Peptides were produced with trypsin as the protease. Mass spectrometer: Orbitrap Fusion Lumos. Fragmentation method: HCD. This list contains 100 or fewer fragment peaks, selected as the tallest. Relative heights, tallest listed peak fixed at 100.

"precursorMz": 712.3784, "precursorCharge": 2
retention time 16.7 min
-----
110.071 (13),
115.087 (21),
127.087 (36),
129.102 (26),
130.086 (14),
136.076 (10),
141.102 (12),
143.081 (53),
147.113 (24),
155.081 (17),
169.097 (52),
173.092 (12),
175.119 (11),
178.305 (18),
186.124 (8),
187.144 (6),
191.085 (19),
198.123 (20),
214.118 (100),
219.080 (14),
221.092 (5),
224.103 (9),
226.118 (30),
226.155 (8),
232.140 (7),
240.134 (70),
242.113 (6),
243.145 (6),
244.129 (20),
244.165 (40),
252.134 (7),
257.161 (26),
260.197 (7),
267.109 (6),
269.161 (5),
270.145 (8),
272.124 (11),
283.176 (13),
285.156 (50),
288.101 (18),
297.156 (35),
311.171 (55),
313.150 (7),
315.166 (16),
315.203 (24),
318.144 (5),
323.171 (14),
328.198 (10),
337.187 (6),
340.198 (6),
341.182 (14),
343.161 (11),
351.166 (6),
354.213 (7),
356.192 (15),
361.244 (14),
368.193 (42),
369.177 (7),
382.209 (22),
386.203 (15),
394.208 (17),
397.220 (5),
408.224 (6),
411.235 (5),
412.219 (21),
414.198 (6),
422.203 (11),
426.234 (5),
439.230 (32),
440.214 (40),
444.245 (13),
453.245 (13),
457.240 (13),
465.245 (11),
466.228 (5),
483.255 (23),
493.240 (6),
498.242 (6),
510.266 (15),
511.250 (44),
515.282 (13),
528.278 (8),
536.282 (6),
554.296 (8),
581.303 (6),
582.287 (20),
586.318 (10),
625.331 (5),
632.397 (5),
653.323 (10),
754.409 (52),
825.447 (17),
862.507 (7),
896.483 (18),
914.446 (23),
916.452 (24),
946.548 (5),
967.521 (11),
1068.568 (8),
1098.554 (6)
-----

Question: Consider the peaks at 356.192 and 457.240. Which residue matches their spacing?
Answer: It works out to 101.048, which fits threonine (T) (residue mass 101.048).

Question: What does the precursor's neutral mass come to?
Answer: It comes to 1422.742 Da, via (m/z − 1.00728) × 2.

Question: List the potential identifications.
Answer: AAAAATAAAPAAAEAPK
Conf.: 99%

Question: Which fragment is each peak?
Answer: 115.087 [a2] | 129.102 [y1-H2O] | 130.086 [y1-NH3] | 143.081 [b2] | 147.113 [y1] | 186.124 [a3] | 214.118 [b3] | 226.118 [int. AAT-H2O] | 226.155 [y2-H2O] | 240.134 [int. AAP] | 244.129 [int. AAT] | 244.165 [y2] | 257.161 [a4] | 272.124 [int. AAE] | 285.156 [b4] | 311.171 [int. AAAP] | 315.166 [int. AAAT] | 315.203 [y3] | 328.198 [a5] | 343.161 [int. AAAE] | 356.192 [b5] | 369.177 [int. AEAP] | 426.234 [y4-H2O] | 439.230 [b6-H2O] | 440.214 [int. PAAAE] | 444.245 [y4] | 457.240 [b6] | 510.266 [b7-H2O] | 511.250 [int. PAAAEA] | 515.282 [y5] | 528.278 [b7] | 581.303 [b8-H2O] | 586.318 [y6] | 754.409 [y8] | 825.447 [y9] | 896.483 [y10] | 967.521 [y11] | 1068.568 [y12]

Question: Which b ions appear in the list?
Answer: b2, b3, b4, b5, b6 and b7.

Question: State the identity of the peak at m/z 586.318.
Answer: What appears at m/z 586.318 is y6, namely the last 6 residues (AAEAPK), charge 1+.